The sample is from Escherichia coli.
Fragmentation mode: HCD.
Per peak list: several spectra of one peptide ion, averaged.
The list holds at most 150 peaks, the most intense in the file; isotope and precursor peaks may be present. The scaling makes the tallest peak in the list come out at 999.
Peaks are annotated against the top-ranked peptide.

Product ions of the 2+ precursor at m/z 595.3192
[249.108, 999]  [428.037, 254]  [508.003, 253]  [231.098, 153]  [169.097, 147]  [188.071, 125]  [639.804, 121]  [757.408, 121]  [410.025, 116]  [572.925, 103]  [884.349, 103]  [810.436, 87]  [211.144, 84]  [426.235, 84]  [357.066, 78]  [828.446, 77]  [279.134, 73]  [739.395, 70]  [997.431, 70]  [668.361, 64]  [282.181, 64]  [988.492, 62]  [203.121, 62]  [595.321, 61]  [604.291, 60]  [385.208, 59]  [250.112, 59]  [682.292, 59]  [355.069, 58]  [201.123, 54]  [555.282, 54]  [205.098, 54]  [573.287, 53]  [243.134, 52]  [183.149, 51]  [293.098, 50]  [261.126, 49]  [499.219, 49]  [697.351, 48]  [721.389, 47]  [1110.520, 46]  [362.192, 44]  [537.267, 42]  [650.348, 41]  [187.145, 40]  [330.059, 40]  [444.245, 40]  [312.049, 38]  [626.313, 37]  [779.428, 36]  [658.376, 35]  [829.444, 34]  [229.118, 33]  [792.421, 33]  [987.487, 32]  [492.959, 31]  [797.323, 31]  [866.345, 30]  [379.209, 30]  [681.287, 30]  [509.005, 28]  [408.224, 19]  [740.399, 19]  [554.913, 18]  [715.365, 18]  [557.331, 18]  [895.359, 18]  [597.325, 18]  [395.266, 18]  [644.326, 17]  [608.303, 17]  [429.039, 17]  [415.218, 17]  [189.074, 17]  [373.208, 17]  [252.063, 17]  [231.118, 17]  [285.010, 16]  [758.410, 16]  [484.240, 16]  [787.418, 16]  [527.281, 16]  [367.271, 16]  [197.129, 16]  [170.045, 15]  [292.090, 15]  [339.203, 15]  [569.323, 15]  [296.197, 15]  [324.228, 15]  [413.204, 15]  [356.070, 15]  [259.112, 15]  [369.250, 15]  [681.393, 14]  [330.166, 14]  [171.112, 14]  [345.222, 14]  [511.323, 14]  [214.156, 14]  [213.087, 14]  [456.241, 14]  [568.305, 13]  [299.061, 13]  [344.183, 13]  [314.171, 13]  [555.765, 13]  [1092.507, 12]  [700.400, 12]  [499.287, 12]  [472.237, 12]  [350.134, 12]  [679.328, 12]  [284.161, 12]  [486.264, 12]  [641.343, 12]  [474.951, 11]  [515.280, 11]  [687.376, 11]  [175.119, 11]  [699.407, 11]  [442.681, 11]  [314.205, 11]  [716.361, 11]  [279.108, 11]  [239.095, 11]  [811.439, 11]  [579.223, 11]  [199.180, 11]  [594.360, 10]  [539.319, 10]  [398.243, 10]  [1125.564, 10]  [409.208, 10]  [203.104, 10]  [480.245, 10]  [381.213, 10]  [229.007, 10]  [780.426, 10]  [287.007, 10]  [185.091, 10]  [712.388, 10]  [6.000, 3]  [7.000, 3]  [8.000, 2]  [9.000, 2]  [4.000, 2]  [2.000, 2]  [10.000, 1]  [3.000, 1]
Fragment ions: 249.108: y2, 362.192: y3, 385.208: b4, 472.237: b5, 573.287: b6, 757.408: b8, 828.446: b9, 231.098: y2-H2O, 344.183: y3-H2O, 415.218: y4-H2O, 787.418: y8-H2O, 555.282: b6-H2O, 668.361: b7-H2O, 739.395: b8-H2O, 810.436: b9-H2O, 444.245: a5, 595.321: parent^2+, 314.171: internal ALE, 330.166: internal LES, 369.250: internal LAAI, 373.208: internal STLA, 250.112: y2 M+1, 740.399: b8-H2O M+1, 758.410: b8 M+1, 811.439: b9-H2O M+1, 829.444: b9 M+1
Top hit: AALESTLAAITE [strong]
Modified residues: none | From protein: DNA-binding protein HU-alpha (hupA, P0ACF0)